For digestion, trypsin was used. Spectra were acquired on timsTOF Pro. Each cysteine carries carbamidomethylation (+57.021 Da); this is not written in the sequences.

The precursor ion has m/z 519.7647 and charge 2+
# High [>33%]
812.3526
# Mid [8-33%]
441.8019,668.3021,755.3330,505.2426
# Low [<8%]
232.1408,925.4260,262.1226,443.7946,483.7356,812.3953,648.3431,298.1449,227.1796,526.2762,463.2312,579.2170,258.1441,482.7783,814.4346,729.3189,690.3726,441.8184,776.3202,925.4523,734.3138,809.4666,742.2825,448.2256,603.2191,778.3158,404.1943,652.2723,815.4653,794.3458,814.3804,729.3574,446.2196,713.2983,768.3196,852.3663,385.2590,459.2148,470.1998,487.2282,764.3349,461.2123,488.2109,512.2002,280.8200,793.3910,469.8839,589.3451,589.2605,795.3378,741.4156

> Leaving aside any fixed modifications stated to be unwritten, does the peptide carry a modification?
Yes, the following: deamidation on N8.

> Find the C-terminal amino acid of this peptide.
The residue is arginine (R).

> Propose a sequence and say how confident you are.
IIGSYGTN(+0.98)GR (0.95)

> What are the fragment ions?
y8 = 812.3526 | y6 = 668.3021 | y7 = 755.3330 | y5 = 505.2426 | y2 = 232.1408 | y9 = 925.4260 | b2 = 227.1796 | y9^2 = 463.2312 | IGS internal = 258.1441 | y8-18 = 794.3458 | y5-18 = 487.2282 | y5-17 = 488.2109 | y8-17 = 795.3378

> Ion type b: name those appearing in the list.
b2.